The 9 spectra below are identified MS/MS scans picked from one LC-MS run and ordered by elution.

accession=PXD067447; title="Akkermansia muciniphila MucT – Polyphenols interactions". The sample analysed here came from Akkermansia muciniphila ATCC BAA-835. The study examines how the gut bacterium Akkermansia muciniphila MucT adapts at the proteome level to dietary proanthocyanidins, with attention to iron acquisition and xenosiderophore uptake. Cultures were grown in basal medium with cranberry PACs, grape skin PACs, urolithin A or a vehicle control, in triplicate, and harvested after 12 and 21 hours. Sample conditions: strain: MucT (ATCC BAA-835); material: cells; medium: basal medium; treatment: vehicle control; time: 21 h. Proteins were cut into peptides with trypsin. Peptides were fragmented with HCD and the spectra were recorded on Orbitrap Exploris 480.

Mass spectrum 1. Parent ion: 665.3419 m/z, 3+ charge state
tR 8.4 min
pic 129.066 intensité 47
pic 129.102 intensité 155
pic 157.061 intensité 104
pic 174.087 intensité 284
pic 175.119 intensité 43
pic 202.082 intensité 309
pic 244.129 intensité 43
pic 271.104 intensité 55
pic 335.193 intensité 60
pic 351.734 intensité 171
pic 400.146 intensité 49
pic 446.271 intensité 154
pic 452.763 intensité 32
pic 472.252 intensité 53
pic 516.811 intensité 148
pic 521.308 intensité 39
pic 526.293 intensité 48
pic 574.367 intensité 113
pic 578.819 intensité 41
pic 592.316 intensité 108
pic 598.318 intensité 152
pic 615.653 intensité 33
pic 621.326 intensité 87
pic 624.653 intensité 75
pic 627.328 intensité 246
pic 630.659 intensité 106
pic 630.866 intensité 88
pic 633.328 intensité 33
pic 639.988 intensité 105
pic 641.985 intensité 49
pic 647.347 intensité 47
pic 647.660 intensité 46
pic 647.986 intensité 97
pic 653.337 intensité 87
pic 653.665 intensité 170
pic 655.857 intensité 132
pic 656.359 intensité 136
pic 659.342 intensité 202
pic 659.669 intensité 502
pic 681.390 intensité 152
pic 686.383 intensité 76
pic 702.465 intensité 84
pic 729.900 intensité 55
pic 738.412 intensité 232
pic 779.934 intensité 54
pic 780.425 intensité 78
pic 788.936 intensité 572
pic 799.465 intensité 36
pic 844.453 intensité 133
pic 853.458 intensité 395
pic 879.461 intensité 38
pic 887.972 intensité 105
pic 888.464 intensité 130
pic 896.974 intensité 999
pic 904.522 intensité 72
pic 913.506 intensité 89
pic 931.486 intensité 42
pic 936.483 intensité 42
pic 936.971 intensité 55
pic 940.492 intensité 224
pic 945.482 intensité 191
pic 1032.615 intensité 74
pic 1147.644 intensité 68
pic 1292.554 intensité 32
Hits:
#1 NSSETNTLDKSDKKGLTR - confident
Elemental formula: C80H140N26O33 | Error: -1.9 ppm | Explained intensity: 72% | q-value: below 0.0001 | Protein: Tetratricopeptide repeat protein (Amuc_1443, B2UKZ2) | Precursor neutral mass: 1993.004 Da
Fragment annotation: 174.09 [a2]; 175.12 [y1]; 202.08 [b2]; 244.13 [int. DK]; 271.10 [b3-H2O]; 351.73 [y6^2]; 400.15 [b4-H2O]; 446.27 [y4]; 452.76 [y8^2]; 516.81 [y9^2]; 574.37 [y5]; 598.32 [y16^3]; 627.33 [y17^3]; 630.87 [y11^2]; 659.34 [precursor-H2O^3]; 659.67 [precursor-NH3^3]; 681.39 [y12^2]; 702.47 [y6]; 729.90 [y13-NH3^2]; 738.41 [y13^2]; 779.93 [y14-H2O^2]; 780.43 [y14-NH3^2]; 788.94 [y14^2]; 844.45 [y15-H2O^2]; 853.46 [y15^2]; 887.97 [y16-H2O^2]; 888.46 [y16-NH3^2]; 896.97 [y16^2]; 904.52 [y8]; 931.49 [y17-H2O^2]; 940.49 [y17^2]; 1032.62 [y9]; 1147.64 [y10]; 1292.55 [b12]
Probable co-eluting peptide: ATDKNITIHTSK (2+, m/z 664.86): 335.19 [y3]; 472.25 [y4]; 686.38 [y6]; 799.47 [y7]; 913.51 [y8]

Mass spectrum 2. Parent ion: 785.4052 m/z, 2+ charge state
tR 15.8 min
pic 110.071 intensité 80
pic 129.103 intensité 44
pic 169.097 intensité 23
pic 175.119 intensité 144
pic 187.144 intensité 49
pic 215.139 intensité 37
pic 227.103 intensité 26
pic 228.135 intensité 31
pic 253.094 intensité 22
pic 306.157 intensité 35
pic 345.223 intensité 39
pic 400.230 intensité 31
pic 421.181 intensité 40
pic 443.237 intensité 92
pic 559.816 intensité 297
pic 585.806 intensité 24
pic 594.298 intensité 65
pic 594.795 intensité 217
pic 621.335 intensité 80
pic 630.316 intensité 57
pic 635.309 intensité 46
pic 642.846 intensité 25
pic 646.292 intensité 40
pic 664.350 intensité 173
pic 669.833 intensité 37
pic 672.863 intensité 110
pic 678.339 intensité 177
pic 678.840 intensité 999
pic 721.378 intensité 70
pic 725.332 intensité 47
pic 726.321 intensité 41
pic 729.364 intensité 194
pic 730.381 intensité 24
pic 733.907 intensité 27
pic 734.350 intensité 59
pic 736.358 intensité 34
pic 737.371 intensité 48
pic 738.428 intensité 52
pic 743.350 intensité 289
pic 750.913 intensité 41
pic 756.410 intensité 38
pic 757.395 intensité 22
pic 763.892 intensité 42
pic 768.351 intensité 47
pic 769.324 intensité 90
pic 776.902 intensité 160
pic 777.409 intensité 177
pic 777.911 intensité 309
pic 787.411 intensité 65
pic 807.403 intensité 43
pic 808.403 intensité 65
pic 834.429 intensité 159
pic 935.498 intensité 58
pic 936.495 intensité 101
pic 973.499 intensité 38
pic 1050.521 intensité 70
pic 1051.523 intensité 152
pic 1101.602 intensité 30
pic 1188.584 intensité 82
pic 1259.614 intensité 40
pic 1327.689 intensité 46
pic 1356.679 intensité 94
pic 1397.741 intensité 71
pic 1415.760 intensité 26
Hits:
#1 ITPAHDKADFEIGR - confident
Elemental formula: C69H108N20O22 | Error: +0.7 ppm | Explained intensity: 27% | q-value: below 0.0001 | Protein: Valine--tRNA ligase (valS, B2UMS7) | Precursor neutral mass: 1568.796 Da
Fragment annotation: 110.07 [imm H]; 175.12 [y1]; 187.14 [a2]; 215.14 [b2]; 345.22 [y3]; 594.30 [y10^2]; 621.34 [y5]; 635.31 [b6]; 669.83 [b12^2]; 678.34 [y12^2]; 736.36 [y6]; 776.90 [precursor-NH3^2]; 777.41 [precursor-NH3^2 M+1]; 777.91 [precursor-NH3^2 M+2]; 807.40 [y7]; 935.50 [y8]; 1050.52 [y9]

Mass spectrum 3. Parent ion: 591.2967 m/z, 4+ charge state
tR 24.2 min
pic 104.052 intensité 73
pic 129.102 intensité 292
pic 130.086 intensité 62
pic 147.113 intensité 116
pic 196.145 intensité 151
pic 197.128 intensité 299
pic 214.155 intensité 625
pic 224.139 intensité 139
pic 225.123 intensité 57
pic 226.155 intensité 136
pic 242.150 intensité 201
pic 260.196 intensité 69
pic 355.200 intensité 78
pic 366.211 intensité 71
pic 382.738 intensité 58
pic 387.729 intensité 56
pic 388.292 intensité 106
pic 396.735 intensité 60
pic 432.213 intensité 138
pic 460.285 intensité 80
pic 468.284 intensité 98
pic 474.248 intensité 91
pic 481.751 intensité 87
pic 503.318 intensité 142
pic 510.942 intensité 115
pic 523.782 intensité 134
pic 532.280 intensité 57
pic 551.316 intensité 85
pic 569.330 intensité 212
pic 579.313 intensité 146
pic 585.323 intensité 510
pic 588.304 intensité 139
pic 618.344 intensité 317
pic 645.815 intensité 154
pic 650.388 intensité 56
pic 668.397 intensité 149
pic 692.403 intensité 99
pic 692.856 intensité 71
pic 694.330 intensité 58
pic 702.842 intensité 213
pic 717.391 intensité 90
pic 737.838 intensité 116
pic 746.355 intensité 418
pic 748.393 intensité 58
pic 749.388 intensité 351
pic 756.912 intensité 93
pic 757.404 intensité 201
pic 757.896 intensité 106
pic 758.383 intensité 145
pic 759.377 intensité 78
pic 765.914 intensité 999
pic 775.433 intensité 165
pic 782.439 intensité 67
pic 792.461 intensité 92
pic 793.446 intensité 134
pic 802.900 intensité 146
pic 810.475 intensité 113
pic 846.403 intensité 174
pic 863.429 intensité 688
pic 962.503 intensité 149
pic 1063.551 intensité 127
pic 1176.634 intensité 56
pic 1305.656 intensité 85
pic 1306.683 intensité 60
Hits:
#1 SKVQWEISNDEVTDRDTALR - probable
Elemental formula: C99H160N30O37 | Error: +0.7 ppm | Explained intensity: 17% | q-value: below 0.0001 | Protein: Uncharacterized protein (Amuc_1086, B2UR27) | Precursor neutral mass: 2361.158 Da
Fragment annotation: 366.21 [y6^2]; 460.29 [y4]; 474.25 [y8^2]; 523.78 [y9^2]; 588.30 [y10^2]; 645.82 [y11^2]; 694.33 [y12-NH3^2]; 702.84 [y12^2]; 737.84 [y13-NH3^2]; 746.36 [y13^2]; 758.38 [b6]; 802.90 [y14^2]
Probable co-eluting peptide: QLPKELTVNMDDKLK (3+, m/z 591.33): 147.11 [y1]; 242.15 [b2]; 260.20 [y2]; 388.29 [y3]; 503.32 [y4]; 618.34 [y5]; 749.39 [y6]; 810.48 [b7]; 863.43 [y7]; 962.50 [y8]; 1063.55 [y9]; 1176.63 [y10]

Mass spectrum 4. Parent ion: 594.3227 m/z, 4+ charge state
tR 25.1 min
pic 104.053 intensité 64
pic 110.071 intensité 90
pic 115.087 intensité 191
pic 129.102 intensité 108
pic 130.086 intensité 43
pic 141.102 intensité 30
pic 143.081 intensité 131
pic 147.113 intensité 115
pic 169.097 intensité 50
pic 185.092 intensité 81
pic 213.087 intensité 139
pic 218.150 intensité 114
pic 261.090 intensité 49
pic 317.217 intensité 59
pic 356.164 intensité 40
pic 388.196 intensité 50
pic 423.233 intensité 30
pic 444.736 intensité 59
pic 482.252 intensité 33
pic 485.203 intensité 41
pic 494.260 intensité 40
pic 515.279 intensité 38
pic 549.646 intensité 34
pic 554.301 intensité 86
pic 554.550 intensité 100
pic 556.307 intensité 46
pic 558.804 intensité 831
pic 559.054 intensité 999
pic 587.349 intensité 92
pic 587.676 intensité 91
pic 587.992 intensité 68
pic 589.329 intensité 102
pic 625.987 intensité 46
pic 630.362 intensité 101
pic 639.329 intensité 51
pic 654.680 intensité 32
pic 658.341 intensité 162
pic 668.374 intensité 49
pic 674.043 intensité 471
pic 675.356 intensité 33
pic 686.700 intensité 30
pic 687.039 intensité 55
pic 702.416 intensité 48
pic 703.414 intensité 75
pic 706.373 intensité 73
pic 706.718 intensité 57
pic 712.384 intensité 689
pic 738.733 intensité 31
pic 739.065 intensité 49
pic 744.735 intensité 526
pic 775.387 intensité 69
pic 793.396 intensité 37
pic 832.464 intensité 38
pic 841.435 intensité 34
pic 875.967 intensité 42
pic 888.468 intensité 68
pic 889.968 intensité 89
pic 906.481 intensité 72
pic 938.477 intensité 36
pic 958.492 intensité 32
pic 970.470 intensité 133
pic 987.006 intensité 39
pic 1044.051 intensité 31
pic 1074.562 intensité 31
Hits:
#1 AAPDMELAGIVRRPGSEAVHGIK - probable
Elemental formula: C102H172N32O31S | Error: +1.3 ppm | Explained intensity: 62% | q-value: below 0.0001 | Protein: Meso-diaminopimelate D-dehydrogenase (Amuc_0581, B2UPE1) | Precursor neutral mass: 2373.262 Da
Fragment annotation: 104.05 [imm M]; 110.07 [imm H]; 115.09 [a2]; 129.10 [y1-H2O]; 130.09 [y1-NH3]; 143.08 [b2]; 147.11 [y1]; 317.22 [y3]; 549.65 [y16^3]; 558.80 [y21^4]; 559.05 [y21^4 M+1]; 587.35 [y17^3]; 630.36 [y18^3]; 674.04 [y19^3]; 712.38 [y20^3]; 744.74 [y21^3]

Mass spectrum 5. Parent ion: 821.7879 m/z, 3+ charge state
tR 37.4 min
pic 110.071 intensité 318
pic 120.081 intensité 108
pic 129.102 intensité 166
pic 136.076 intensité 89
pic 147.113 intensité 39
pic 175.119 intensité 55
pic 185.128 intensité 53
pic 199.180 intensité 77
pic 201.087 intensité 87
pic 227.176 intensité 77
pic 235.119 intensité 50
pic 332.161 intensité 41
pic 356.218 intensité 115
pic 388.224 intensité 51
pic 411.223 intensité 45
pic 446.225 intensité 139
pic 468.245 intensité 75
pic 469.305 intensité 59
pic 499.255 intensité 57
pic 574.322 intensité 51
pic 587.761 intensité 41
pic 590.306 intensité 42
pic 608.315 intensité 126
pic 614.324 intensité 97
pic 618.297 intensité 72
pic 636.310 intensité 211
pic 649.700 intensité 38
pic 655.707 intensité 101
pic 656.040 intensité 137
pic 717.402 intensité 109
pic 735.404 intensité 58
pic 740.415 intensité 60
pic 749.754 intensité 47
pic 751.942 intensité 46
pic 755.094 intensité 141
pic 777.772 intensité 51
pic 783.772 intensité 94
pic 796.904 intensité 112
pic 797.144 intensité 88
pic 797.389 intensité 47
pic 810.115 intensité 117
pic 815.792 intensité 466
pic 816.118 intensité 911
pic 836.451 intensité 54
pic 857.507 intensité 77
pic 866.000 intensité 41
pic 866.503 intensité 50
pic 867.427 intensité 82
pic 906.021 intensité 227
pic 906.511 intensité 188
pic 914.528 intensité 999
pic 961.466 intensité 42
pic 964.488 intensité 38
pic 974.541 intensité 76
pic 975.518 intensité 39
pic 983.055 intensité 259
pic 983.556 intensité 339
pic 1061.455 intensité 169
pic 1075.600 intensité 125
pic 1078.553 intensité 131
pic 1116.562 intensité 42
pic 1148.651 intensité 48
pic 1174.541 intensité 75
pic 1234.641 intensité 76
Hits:
#1 EALGQHPVEIVGAKIRSLFERN - probable
Elemental formula: C109H179N33O32 | Error: +1.0 ppm | Explained intensity: 60% | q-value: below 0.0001 | Protein: Ketol-acid reductoisomerase (NADP(+)) (ilvC, B2URB8) | Precursor neutral mass: 2462.342 Da
Fragment annotation: 110.07 [imm H]; 120.08 [imm F]; 185.13 [int. AL]; 201.09 [b2]; 235.12 [int. HP]; 499.26 [b5]; 608.32 [a6]; 618.30 [b6-H2O]; 636.31 [b6]; 717.40 [y19^3]; 751.94 [y13^2]; 755.09 [y20^3]; 815.79 [precursor-H2O^3]; 816.12 [precursor-NH3^3]; 866.00 [y15^2]; 866.50 [y15^2 M+1]; 906.02 [y16-NH3^2]; 914.53 [y16^2]; 961.47 [b9]; 974.54 [y17-NH3^2]; 983.06 [y17^2]; 983.56 [y17^2 M+1]; 1075.60 [y19^2]

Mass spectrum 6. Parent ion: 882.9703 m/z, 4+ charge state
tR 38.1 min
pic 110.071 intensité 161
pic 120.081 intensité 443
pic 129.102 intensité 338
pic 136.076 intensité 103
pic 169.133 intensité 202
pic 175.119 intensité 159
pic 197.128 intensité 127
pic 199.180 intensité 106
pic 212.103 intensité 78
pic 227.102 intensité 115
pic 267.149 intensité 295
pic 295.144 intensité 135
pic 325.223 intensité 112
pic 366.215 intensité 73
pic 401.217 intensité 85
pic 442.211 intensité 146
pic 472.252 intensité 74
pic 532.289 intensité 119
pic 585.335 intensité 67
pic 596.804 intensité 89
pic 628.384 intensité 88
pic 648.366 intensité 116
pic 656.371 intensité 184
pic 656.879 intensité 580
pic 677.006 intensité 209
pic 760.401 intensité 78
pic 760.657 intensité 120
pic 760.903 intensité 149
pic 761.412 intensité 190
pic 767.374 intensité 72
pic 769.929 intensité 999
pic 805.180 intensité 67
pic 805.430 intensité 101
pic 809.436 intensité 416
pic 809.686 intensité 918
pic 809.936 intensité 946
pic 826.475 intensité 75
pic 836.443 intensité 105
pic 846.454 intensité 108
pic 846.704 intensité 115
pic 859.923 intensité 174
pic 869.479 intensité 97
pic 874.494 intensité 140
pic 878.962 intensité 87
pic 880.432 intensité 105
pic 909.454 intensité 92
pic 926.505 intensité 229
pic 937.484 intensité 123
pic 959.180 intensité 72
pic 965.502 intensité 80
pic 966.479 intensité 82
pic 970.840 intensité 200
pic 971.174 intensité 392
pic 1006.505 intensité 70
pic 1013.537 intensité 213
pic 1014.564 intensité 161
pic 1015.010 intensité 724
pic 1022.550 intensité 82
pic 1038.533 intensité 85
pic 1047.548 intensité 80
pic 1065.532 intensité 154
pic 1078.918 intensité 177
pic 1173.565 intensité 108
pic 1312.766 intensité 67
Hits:
#1 FFPVKTTSDLFLLRSDAIAVDEHGNVALAPER - probable
Elemental formula: C160H250N42O48 | Error: +3.1 ppm | Explained intensity: 46% | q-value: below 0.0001 | Protein: UTP--glucose-1-phosphate uridylyltransferase (Amuc_1741, B2UMK3) | Precursor neutral mass: 3527.852 Da
Fragment annotation: 110.07 [imm H]; 120.08 [imm F]; 175.12 [y1]; 267.15 [a2]; 295.14 [b2]; 325.22 [int. PVK]; 401.22 [y3]; 472.25 [y4]; 532.29 [y10^2]; 585.34 [y5]; 596.80 [y11^2]; 656.37 [y6]; 809.44 [y30^4]; 809.69 [y30^4 M+1]; 809.94 [y30^4 M+2]; 869.48 [y8]; 880.43 [y17-NH3^2]; 926.51 [y9]; 970.84 [y27^3]; 971.17 [y27^3 M+1]; 1006.51 [b9-NH3]; 1013.54 [y28^3]; 1078.92 [y30^3]

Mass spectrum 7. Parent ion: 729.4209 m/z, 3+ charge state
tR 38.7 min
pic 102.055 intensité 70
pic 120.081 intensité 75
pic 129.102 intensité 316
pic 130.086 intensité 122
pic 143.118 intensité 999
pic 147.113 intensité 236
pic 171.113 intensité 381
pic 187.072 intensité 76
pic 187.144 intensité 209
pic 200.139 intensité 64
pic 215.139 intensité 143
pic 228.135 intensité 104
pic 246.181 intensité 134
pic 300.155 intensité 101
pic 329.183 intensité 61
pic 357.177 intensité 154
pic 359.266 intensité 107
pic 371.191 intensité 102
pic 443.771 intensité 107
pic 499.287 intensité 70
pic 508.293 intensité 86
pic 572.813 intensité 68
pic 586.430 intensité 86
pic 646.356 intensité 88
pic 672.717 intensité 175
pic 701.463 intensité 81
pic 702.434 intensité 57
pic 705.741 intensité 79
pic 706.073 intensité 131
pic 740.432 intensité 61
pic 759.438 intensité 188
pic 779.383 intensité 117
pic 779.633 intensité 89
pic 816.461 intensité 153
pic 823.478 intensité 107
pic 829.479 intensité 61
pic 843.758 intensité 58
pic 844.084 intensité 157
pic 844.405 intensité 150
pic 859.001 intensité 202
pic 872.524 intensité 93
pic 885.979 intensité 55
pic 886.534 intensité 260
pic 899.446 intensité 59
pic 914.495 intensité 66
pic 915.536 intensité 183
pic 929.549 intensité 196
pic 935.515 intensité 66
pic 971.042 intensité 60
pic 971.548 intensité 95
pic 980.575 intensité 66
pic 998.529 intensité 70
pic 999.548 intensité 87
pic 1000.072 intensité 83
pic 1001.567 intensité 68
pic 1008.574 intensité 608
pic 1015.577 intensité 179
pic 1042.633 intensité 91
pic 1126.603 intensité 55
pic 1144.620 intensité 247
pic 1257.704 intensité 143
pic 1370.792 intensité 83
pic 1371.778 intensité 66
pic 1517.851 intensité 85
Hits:
#1 AVGEIAKFLIEEGQDKVLVK - confident
Elemental formula: C100H168N24O30 | Error: +2.3 ppm | Explained intensity: 79% | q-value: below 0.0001 | Protein: GreA/GreB family elongation factor (Amuc_0531, B2UNZ9) | Precursor neutral mass: 2185.241 Da
Fragment annotation: 102.06 [imm E]; 120.08 [imm F]; 129.10 [y1-H2O]; 130.09 [y1-NH3]; 143.12 [a2]; 147.11 [y1]; 171.11 [b2]; 187.07 [int. GE]; 200.14 [a3]; 228.14 [b3]; 246.18 [y2]; 300.16 [int. GEI]; 329.18 [a4]; 357.18 [b4]; 359.27 [y3]; 371.19 [int. GEIA]; 443.77 [y8^2]; 499.29 [y9-H2O^2]; 508.29 [y9^2]; 572.81 [y10^2]; 586.43 [y5]; 672.72 [y18^3]; 701.46 [y6]; 705.74 [y19^3]; 706.07 [y19^3 M+1]; 759.44 [y13^2]; 816.46 [b8]; 823.48 [y14^2]; 859.00 [y15^2]; 886.53 [y8]; 914.50 [b17^2]; 915.54 [y16^2]; 929.55 [b9]; 971.04 [b18^2]; 971.55 [y17-NH3^2]; 1008.57 [y18^2]; 1015.58 [y9]; 1042.63 [b10]; 1126.60 [y10-H2O]; 1144.62 [y10]; 1257.70 [y11]; 1370.79 [y12]; 1517.85 [y13]

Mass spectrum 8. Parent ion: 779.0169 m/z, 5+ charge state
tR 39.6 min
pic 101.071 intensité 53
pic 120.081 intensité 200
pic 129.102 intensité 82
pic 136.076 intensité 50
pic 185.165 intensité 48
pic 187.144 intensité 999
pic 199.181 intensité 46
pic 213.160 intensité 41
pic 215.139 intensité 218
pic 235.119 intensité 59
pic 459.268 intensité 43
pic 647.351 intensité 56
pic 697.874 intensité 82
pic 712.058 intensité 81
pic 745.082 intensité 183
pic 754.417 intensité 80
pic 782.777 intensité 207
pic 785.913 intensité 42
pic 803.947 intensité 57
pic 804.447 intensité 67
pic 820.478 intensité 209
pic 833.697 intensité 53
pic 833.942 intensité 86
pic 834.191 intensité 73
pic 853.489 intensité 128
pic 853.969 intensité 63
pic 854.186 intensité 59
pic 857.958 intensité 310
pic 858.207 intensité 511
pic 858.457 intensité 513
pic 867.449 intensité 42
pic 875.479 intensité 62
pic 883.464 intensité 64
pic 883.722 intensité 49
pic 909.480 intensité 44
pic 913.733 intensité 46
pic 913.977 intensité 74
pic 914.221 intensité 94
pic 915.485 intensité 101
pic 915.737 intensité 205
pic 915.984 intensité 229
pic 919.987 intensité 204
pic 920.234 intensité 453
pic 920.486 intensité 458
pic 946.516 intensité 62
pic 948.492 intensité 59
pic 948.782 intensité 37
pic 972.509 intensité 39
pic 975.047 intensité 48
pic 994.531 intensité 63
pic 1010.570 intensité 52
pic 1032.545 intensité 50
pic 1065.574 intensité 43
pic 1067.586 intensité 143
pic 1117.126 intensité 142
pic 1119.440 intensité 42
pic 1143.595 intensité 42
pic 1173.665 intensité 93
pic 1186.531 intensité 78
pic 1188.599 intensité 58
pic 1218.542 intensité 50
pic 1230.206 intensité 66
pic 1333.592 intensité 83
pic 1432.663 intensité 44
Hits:
#1 TIFTPHVDCGDFVIIVNADKVVLTGNKENAKIYTR - confident
Elemental formula: C175H280N46O52S | Error: +2.1 ppm | Explained intensity: 46% | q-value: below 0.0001 | Protein: Large ribosomal subunit protein uL13 (rplM, B2URH4) | Precursor neutral mass: 3890.048 Da
Fragment annotation: 120.08 [imm F]; 136.08 [imm Y]; 185.17 [int. VI-CO]; 187.14 [a2]; 213.16 [int. VI]; 215.14 [b2]; 235.12 [int. PH]; 647.35 [y11^2]; 697.87 [y12^2]; 712.06 [y19^3]; 745.08 [y20^3]; 754.42 [y13^2]; 782.78 [y21^3]; 803.95 [y14^2]; 804.45 [y14^2 M+1]; 820.48 [y22^3]; 853.49 [y15^2]; 975.05 [y17^2]; 994.53 [y8]; 1010.57 [y18^2]; 1032.55 [y28^3]; 1065.57 [y29^3]; 1067.59 [y19^2]; 1117.13 [y20^2]; 1143.60 [y31^3]; 1173.67 [y21^2]; 1186.53 [b11]; 1230.21 [y22^2]; 1333.59 [b12]; 1432.66 [b13]

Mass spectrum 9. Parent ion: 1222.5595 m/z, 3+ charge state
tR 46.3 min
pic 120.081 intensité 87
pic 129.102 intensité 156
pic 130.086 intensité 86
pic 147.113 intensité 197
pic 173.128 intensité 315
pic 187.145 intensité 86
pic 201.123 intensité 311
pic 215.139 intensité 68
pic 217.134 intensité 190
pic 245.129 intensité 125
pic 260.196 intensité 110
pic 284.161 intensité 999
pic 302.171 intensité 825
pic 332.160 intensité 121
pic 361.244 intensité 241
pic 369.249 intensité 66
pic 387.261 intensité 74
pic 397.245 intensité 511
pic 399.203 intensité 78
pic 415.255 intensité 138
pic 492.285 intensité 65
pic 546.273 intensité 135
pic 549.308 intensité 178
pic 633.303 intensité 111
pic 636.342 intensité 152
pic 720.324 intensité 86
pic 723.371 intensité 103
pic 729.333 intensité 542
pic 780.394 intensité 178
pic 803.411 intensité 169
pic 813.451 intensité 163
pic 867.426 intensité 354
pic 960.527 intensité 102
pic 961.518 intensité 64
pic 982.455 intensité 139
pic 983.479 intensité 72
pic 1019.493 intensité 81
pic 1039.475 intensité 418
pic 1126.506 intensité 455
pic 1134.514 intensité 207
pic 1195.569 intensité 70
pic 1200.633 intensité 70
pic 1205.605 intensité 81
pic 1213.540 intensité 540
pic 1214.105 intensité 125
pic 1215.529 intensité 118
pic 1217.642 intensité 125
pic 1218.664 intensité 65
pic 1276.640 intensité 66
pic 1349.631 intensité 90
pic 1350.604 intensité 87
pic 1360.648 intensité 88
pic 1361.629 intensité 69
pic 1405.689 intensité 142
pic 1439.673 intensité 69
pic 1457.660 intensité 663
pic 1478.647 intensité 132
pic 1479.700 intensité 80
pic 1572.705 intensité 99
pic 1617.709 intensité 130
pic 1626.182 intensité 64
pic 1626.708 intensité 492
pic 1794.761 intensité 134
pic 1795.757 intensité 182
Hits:
#1 SITLPPGFFSGLSEDSGAENSDPFSSGDSGSSGMTLK - confident
Elemental formula: C156H237N39O61S | Error: +5.6 ppm | Explained intensity: 75% | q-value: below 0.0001 | Protein: Type II and III secretion system protein (Amuc_1638, B2UM14) | Precursor neutral mass: 3664.657 Da
Fragment annotation: 120.08 [imm F]; 129.10 [y1-H2O]; 130.09 [y1-NH3]; 147.11 [y1]; 173.13 [a2]; 187.15 [int. IT-CO]; 201.12 [b2]; 215.14 [int. IT]; 217.13 [int. PF-CO]; 245.13 [int. PF]; 260.20 [y2]; 284.16 [b3-H2O]; 302.17 [b3]; 332.16 [int. PFS]; 361.24 [y3]; 387.26 [a4]; 397.25 [b4-H2O]; 399.20 [int. PPGF]; 415.26 [b4]; 492.29 [y4]; 546.27 [int. PPGFF]; 549.31 [y5]; 633.30 [int. PPGFFS]; 636.34 [y6]; 720.32 [y15-H2O^2]; 723.37 [y7]; 729.33 [y15^2]; 780.39 [y8]; 813.45 [b8]; 867.43 [y9]; 960.53 [b9]; 982.46 [y10]; 1039.48 [y11]; 1126.51 [y12]; 1213.54 [y13]; 1457.66 [y15]; 1617.71 [y33-NH3^2]